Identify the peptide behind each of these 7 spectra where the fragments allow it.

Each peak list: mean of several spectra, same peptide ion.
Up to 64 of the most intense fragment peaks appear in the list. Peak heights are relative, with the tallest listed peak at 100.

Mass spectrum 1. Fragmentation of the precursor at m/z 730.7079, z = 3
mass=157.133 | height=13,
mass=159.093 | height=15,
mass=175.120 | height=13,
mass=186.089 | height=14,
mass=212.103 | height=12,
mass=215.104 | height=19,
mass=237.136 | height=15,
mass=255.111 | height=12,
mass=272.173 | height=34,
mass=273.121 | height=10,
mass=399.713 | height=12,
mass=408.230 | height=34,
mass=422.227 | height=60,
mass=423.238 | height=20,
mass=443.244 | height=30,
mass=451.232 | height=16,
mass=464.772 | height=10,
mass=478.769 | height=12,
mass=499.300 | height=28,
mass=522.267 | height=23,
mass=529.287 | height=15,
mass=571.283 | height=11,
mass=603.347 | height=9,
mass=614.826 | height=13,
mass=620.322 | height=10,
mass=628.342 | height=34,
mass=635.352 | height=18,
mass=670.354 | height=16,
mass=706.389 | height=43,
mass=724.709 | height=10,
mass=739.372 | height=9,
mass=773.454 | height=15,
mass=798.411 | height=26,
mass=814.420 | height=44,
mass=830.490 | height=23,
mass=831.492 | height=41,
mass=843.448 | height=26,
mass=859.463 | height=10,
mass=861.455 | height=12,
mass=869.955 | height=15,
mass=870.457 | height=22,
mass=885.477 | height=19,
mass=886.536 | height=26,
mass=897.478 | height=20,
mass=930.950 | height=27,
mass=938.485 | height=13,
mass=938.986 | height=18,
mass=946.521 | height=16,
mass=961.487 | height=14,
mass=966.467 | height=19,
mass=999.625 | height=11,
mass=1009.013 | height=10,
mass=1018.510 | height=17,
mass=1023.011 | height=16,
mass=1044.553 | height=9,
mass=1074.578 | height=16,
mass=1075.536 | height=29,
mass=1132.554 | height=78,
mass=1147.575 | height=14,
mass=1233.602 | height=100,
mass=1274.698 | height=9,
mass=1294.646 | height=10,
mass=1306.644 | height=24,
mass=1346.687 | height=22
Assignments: 159.093 is imm. W; 175.120 is y1; 215.104 is b2; 272.173 is y2; 273.121 is TGGG internal; 422.227 is b8++; 423.238 is a4; 451.232 is b4; 478.769 is b9++; 522.267 is b5; 529.287 is b10++; 614.826 is b13++; 635.352 is b6; 706.389 is b7; 724.709 is prec-H2O+++; 843.448 is b8; 861.455 is y16-H2O++; 870.457 is y16++; 938.986 is y17++
Candidate sequences:
1. VDVHAIAHLTGGGFWEN[+0.9840]IPR (0.99)
Elemental formula: C100H148N28O28

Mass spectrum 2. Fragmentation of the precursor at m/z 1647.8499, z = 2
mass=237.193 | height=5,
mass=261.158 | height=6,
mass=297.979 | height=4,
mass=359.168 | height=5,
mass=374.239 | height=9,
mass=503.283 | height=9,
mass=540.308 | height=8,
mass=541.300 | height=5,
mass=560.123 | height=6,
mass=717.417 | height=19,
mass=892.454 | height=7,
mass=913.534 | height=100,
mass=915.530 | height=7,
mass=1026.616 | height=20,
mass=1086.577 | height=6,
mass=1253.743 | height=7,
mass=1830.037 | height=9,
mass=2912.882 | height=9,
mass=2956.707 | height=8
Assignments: 261.158 is y3; 374.239 is y4; 503.283 is y5; 540.308 is PVTLE internal; 717.417 is y7; 892.454 is b9; 913.534 is y9; 1026.616 is y10
Candidate sequences:
1. VAFTGSTEVGQQIMQYATQN[+0.9840]IIPVTLELGGK (0.55)

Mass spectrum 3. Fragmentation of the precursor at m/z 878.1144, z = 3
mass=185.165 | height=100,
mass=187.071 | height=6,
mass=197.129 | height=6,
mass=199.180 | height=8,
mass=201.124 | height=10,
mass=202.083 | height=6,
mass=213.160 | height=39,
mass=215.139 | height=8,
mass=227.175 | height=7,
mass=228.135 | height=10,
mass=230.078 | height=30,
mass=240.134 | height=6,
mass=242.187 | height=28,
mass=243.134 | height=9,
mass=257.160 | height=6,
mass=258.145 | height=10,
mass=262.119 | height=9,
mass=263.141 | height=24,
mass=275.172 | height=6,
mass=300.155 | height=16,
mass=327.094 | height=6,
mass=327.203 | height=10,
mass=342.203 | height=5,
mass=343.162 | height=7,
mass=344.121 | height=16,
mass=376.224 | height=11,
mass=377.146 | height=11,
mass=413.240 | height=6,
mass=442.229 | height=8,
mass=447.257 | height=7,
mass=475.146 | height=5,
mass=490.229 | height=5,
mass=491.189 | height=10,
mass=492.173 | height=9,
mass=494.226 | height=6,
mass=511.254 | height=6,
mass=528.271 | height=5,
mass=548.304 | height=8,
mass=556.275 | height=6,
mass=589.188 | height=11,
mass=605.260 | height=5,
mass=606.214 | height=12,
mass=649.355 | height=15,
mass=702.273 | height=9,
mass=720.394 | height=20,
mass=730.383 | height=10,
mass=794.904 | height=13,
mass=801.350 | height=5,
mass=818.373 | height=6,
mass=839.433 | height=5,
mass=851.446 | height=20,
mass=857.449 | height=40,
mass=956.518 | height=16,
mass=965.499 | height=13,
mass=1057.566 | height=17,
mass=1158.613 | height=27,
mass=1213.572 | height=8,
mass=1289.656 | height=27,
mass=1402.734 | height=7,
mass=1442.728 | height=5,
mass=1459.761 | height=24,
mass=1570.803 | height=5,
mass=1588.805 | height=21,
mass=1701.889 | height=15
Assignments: 187.071 is EG internal; 199.180 is II-CO internal; 201.124 is TV internal; 202.083 is ND-CO internal; 215.139 is IE-CO internal; 227.175 is II internal; 228.135 is IN internal; 230.078 is ND internal; 243.134 is IE internal; 257.160 is y2-H2O; 258.145 is y2-NH3; 262.119 is NF internal; 275.172 is y2; 300.155 is IEG internal; 343.162 is IND internal; 344.121 is NDN internal; 376.224 is y3; 377.146 is DNF internal; 413.240 is GIIE internal; 447.257 is y4; 491.189 is NDNF internal; 548.304 is y5; 649.355 is y6; 720.394 is y7; 730.383 is y14++; 794.904 is y15++; 801.350 is b7-NH3; 818.373 is b7; 839.433 is y8-H2O; 851.446 is y16++; 857.449 is y8; 956.518 is y9; 1057.566 is y10; 1158.613 is y11; 1213.572 is b11-NH3; 1289.656 is y12; 1402.734 is y13; 1442.728 is y14-NH3; 1459.761 is y14; 1570.803 is y15-H2O; 1588.805 is y15; 1701.889 is y16
Candidate sequences:
1. [+58.0055]-VINDNFGIIEGLMTTVHATTATQK (0.99)
Elemental formula: C114H186N30O39S

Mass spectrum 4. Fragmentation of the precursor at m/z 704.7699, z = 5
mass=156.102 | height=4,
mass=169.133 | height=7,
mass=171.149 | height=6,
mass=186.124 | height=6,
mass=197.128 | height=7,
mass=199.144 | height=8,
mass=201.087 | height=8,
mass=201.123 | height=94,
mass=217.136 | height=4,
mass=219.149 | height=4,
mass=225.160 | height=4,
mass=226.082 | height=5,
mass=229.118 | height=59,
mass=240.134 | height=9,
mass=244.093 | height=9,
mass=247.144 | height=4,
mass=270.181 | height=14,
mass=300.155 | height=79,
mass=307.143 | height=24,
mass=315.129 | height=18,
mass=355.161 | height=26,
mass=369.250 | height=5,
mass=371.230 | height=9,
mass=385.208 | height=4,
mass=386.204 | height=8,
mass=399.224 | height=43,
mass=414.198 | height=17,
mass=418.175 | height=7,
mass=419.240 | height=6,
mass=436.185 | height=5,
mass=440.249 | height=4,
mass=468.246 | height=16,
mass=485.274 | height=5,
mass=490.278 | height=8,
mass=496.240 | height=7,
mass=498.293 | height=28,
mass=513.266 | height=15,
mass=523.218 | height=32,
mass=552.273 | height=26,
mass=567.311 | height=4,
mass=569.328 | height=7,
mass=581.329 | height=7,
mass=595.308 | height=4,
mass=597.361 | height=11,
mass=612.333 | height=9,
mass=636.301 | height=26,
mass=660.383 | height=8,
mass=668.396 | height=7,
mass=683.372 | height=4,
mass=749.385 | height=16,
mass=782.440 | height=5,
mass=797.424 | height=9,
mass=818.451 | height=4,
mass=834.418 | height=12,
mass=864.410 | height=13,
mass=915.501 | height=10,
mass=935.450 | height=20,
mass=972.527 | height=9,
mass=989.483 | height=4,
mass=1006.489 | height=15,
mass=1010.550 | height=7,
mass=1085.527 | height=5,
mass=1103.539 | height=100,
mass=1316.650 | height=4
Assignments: 219.149 is a2; 247.144 is b2; 419.240 is y3; 490.278 is y4; 660.383 is y6; 818.451 is y8; 834.418 is b14++; 915.501 is y9; 972.527 is y10; 989.483 is b17-NH3++
Candidate sequences:
1. VFIEHNDNFRLPANPETPVIMIGPGTGIAPFR (0.90)
Elemental formula: C161H247N43O44S

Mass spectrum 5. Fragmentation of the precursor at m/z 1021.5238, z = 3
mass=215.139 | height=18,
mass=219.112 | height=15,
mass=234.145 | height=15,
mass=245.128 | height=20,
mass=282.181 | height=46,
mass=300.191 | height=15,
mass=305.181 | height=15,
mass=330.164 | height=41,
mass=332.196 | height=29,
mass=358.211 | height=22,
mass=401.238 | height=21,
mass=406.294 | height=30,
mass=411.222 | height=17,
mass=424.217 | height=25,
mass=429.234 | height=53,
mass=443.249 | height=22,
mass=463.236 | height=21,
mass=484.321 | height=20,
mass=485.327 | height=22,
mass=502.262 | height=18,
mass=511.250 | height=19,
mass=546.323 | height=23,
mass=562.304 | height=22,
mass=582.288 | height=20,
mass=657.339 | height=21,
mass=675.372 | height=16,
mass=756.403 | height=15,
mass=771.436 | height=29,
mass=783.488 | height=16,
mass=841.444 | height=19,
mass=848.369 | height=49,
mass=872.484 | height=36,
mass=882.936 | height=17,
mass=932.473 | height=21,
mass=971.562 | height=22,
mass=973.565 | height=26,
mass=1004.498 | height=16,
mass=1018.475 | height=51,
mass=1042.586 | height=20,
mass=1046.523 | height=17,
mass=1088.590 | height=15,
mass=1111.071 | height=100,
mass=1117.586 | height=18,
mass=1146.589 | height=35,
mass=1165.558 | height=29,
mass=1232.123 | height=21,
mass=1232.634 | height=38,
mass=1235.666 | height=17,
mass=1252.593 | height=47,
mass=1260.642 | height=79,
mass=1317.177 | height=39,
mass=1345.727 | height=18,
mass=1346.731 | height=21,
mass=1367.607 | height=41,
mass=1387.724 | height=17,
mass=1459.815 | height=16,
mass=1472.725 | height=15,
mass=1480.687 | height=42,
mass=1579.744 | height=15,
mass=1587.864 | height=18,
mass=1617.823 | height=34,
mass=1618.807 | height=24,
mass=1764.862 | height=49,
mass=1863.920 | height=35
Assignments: 234.145 is y2; 282.181 is b3-H2O; 300.191 is b3; 305.181 is y3; 330.164 is SLE internal; 358.211 is PFI internal; 401.238 is y4-NH3; 411.222 is b4-H2O; 429.234 is b4; 443.249 is SLEL internal; 546.323 is y6; 675.372 is y7; 882.936 is y17++; 932.473 is y18++; 973.565 is y10; 1088.590 is y11; 1111.071 is y21++; 1146.589 is y22++; 1764.862 is y17; 1863.920 is y18
Candidate sequences:
1. VSLELGGN[+0.9840]APFIVFDDADLDKAVEGALASK (0.99)
Elemental formula: C137H216N32O47

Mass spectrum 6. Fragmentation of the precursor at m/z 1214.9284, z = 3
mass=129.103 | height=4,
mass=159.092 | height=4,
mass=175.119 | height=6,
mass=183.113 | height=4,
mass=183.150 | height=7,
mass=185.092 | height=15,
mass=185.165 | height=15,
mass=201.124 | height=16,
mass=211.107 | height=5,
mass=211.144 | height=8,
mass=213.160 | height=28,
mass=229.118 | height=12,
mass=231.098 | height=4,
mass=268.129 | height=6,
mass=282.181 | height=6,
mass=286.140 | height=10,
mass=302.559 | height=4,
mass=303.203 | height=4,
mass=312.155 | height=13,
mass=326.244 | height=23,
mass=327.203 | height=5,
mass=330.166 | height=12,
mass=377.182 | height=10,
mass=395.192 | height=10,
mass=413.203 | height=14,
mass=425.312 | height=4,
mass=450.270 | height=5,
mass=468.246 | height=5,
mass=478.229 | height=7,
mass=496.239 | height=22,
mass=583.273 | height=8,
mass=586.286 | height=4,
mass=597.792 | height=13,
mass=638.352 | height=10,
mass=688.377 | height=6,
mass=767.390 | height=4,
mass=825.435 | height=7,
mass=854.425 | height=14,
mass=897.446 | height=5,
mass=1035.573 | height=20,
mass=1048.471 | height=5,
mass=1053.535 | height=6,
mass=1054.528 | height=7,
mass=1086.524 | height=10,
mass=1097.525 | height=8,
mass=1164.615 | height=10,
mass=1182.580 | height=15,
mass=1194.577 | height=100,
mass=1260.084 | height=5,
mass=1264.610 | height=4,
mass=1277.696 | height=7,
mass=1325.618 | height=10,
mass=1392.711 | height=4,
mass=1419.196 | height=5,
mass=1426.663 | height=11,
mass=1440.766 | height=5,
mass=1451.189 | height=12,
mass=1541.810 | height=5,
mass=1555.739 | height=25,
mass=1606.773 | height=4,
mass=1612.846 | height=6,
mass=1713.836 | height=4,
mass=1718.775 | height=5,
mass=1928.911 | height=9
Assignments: 159.092 is imm. W; 175.119 is y1; 183.150 is PI-CO internal; 185.165 is a2; 201.124 is EV-CO internal; 211.107 is EV-H2O internal; 211.144 is PI internal; 213.160 is b2; 229.118 is EV internal; 326.244 is b3; 425.312 is b4; 688.377 is y5; 825.435 is y6; 1035.573 is y8; 1054.528 is y18-CH4SO++; 1086.524 is y18++; 1164.615 is y9; 1260.084 is y21++; 1277.696 is y10; 1419.196 is y25-CH4SO++; 1440.766 is y11; 1451.189 is y25++; 1541.810 is y12; 1612.846 is y13; 1928.911 is y16-NH3
Candidate sequences:
1. VILVN[+0.9840]SN[+0.9840]PATIMTDPEM[+15.9949]ADATYIEPIHWEVVR (0.95)
Elemental formula: C162H252N38O53S2

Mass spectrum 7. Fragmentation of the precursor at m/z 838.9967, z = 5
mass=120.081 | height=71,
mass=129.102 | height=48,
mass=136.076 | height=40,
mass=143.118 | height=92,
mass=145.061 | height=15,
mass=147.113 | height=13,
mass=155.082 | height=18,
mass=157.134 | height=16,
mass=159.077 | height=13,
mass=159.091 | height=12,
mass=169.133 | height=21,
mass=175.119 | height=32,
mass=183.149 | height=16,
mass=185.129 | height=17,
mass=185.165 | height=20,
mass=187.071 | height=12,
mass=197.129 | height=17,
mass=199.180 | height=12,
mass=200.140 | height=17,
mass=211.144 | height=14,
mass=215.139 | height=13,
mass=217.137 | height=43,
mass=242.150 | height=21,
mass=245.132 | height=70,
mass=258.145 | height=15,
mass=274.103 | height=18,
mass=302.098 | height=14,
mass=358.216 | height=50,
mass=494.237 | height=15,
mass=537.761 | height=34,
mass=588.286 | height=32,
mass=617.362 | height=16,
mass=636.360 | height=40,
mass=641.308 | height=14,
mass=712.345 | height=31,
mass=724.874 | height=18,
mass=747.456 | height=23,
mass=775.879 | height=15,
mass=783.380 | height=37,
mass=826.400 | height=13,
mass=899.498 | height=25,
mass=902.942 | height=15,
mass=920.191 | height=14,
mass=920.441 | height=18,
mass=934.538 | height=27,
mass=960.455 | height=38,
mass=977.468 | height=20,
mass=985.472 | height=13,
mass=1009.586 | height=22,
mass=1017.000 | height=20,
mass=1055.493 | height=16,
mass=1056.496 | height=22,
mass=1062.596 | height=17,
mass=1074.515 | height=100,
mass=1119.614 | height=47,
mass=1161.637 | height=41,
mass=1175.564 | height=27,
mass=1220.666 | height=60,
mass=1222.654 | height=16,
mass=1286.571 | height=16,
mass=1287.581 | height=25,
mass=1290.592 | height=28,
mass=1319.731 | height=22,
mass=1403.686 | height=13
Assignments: 120.081 is imm. F; 136.076 is imm. Y; 143.118 is a2; 145.061 is SG internal; 155.082 is PG internal; 159.077 is AS internal; 175.119 is y1; 187.071 is GE internal; 197.129 is IT-H2O internal; 215.139 is IT internal; 242.150 is IGA internal; 258.145 is b3; 274.103 is SGE internal; 302.098 is EN[+0.9840]G internal; 494.237 is y4; 537.761 is y10++; 588.286 is y11++; 641.308 is y5; 712.345 is y6; 775.879 is y14++; 783.380 is y7; 826.400 is y15++; 920.441 is y8; 977.468 is y9; 1056.496 is y10-H2O; 1074.515 is y10; 1175.564 is y11; 1290.592 is y12; 1403.686 is y13
Candidate sequences:
1. VASGEAGGITQHIGAYHVETEN[+0.9840]GM[+15.9949]ITFLDTPGHAAFTSMR (0.90)
Elemental formula: C181H276N50O61S2

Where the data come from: Taxon: Escherichia coli. Fragmentation: HCD.